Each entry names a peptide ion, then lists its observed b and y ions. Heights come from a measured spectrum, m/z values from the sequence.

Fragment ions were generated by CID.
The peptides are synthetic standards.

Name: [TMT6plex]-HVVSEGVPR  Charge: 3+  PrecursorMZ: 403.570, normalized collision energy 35
• 175.119;60 (y1)
• 184.118;10 (b1^2)
• 233.652;170 (b2^2)
• 272.172;170 (y2)
• 279.156;20 (y5^2)
• 283.187;729 (b3^2)
• 322.672;260 (y6^2)
• 326.703;210 (b4^2)
• 367.229;340 (b1)
• 371.240;80 (y3)
• 372.206;100 (y7^2)
• 391.224;460 (b5^2)
• 419.735;150 (b6^2)
• 421.740;30 (y8^2)
• 428.262;619 (y4)
• 466.298;729 (b2)
• 469.269;60 (b7^2)
• 517.795;20 (b8^2)
• 557.304;200 (y5)
• 565.366;370 (b3)
• 644.336;999 (y6)
• 652.398;40 (b4)
• 743.405;40 (y7)
• 838.462;10 (b6)

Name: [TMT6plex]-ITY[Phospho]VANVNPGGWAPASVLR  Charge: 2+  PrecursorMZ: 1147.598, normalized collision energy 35
• 343.254;60 (b1)
• 387.271;10 (y3)
• 444.302;40 (b2)
• 474.303;40 (y4)
• 545.341;20 (y5)
• 555.806;20 (y11^2)
• 642.393;380 (y6)
• 687.332;190 (b3)
• 713.430;190 (y7)
• 719.383;20 (y14^2)
• 754.902;20 (y15^2)
• 786.400;240 (b4)
• 804.436;20 (y16^2)
• 857.437;170 (b5)
• 899.510;170 (y8)
• 925.951;20 (y17^2)
• 956.531;120 (y9)
• 971.480;250 (b6)
• 976.475;30 (y18^2)
• 1013.553;130 (y10)
• 1070.548;529 (b7)
• 1110.605;999 (y11)
• 1184.591;699 (b8)
• 1224.648;609 (y12)
• 1281.644;50 (b9)
• 1323.717;150 (y13)
• 1338.666;50 (b10)
• 1395.687;40 (b11)
• 1437.760;190 (y14)
• 1508.797;210 (y15)
• 1581.766;110 (b12)
• 1607.865;200 (y16)
• 1652.803;210 (b13)
• 1820.893;30 (b15)
• 1850.895;30 (y17)
• 1951.943;110 (y18)

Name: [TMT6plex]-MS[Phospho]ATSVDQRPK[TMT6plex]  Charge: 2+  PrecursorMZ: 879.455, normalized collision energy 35
• 361.211;40 (b1)
• 376.276;60 (y1)
• 473.328;130 (y2)
• 528.209;10 (b2)
• 529.811;20 (y7^2)
• 580.335;10 (y8^2)
• 599.246;20 (b3)
• 615.854;10 (y9^2)
• 629.430;40 (y3)
• 643.294;30 (b9^2)
• 691.820;90 (b10^2)
• 699.353;30 (y10^2)
• 700.294;20 (b4)
• 757.488;999 (y4)
• 787.326;40 (b5)
• 872.515;10 (y5)
• 886.394;30 (b6)
• 971.584;30 (y6)
• 1001.421;390 (b7)
• 1058.616;50 (y7)
• 1129.480;20 (b8)
• 1159.663;30 (y8)
• 1230.700;60 (y9)
• 1285.581;50 (b9)

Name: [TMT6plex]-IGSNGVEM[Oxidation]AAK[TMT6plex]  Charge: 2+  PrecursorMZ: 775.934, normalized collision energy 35
• 343.254;470 (b1)
• 376.276;999 (y1)
• 400.276;210 (b2)
• 447.313;430 (y2)
• 475.763;40 (y7^2)
• 487.308;180 (b3)
• 518.350;300 (y3)
• 532.784;509 (y8^2)
• 576.300;30 (y9^2)
• 601.351;899 (b4)
• 604.811;80 (y10^2)
• 658.372;170 (b5)
• 665.385;589 (y4)
• 757.441;569 (b6)
• 794.428;230 (y5)
• 886.483;959 (b7)
• 893.496;40 (y6)
• 950.518;300 (y7)
• 1033.519;180 (b8)
• 1064.561;110 (y8)
• 1104.556;180 (b9)
• 1151.593;120 (y9)
• 1175.593;699 (b10)
• 1208.614;689 (y10)

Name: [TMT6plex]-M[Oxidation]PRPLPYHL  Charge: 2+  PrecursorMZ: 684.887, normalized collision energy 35
• 269.161;50 (y2)
• 377.206;60 (b1)
• 469.278;20 (b6^2)
• 496.787;20 (y8^2)
• 529.277;90 (y4)
• 550.810;40 (b7^2)
• 619.339;999 (b8^2)
• 630.359;50 (b3)
• 642.361;40 (y5)
• 739.414;50 (y6)
• 840.496;70 (b5)
• 895.515;20 (y7)
• 992.568;180 (y8)
• 1100.612;80 (b7)

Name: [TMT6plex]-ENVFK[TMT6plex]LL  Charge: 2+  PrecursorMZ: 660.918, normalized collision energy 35
• 359.213;230 (b1)
• 473.256;240 (b2)
• 538.829;999 (b5^2)
• 572.324;260 (b3)
• 595.371;789 (b6^2)
• 602.444;190 (y3)
• 719.393;190 (b4)
• 749.512;400 (y4)
• 848.581;160 (y5)
• 962.624;350 (y6)